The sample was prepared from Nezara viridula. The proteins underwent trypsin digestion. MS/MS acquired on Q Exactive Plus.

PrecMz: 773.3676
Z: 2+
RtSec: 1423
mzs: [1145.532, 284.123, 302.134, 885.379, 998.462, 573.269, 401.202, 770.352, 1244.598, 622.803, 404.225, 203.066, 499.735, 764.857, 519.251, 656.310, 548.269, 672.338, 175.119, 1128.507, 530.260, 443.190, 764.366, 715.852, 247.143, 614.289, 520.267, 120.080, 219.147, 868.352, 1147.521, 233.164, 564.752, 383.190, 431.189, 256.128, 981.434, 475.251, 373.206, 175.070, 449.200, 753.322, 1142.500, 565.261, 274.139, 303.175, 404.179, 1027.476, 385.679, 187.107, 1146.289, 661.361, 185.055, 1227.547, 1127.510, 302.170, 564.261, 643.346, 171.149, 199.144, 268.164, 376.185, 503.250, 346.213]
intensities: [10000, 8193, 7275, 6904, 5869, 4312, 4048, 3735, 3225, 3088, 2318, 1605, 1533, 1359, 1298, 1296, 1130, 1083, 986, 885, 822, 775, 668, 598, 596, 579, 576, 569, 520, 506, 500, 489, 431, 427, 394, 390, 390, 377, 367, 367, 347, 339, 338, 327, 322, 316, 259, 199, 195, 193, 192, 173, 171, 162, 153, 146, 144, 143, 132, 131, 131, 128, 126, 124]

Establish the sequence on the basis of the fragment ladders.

The neutral mass of the precursor (m/z 773.3676, 2+) is 1544.721 Da.

y series, read from the C-terminus, starting from water plus a proton (19.018):
y1 175.119: +156.101 = R
y2 303.175: +128.056 = Q
y3 404.225: +101.050 = T
y4 519.251: +115.026 = D
y5 656.310: +137.059 = H
y6 770.352: +114.042 = N
y7 885.379: +115.027 = D
y8 998.462: +113.083 = L/I
y9 1145.532: +147.070 = F
y10 1244.598: +99.066 = V
What remains between the final y ion and the whole peptide (MH+)? 301.13 = a gap (residues unknown)

b ladder, read from the N-terminal end, beginning with a proton (1.007):
b2 203.066: +202.059 = a gap that could be A + M, or D + S
b3 302.134: +99.068 = V
b4 401.202: +99.068 = V
b5 548.269: +147.067 = F
b 1027.476: +479.207 = a gap (residues unknown)
b 1142.500: +115.024 = D
Delta (MH+ - H2O - last b): 385.22 = a gap (residues unknown)

These steps get as far as <gap 202.059>VVFLDNHDTQR, leaving the gaps open. Leu and Ile weigh the same, so both are written L.

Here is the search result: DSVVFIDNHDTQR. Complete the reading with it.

DS accounts for the 202.059 gap (calc. 202.059).
Whole peptide: calculated 1544.722 Da, measured 1544.721.

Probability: 99%
Peak annotations:
ion	m/z
immonium F	120.08
internal VV-28	171.15
a2	175.07
y1	175.12
b2-18	185.06
internal SV	187.11
internal VV	199.14
b2	203.07
internal VF-28	219.15
internal VF	247.14
a3	274.14
b3-18	284.12
b3	302.13
y2	303.18
internal VVF	346.21
a4	373.21
internal FID	376.19
b4-18	383.19
y6^2+	385.68
b4	401.20
y3	404.23
y7^2+	443.19
internal VFID	475.25
y8^2+	499.74
y4	519.25
b5-18	530.26
b5	548.27
y9-18^2+	564.26
y9-17^2+	564.75
y9^2+	573.27
y10-17^2+	614.29
y10^2+	622.80
b6-18	643.35
y5	656.31
y11^2+	672.34
y12^2+	715.85
y6-17	753.32
precursor-18^2+	764.37
precursor-17^2+	764.86
y6	770.35
y7-17	868.35
y7	885.38
y8-17	981.43
y8	998.46
b9	1027.48
y9-18	1127.51
y9-17	1128.51
b10	1142.50
y9	1145.53
y10	1244.60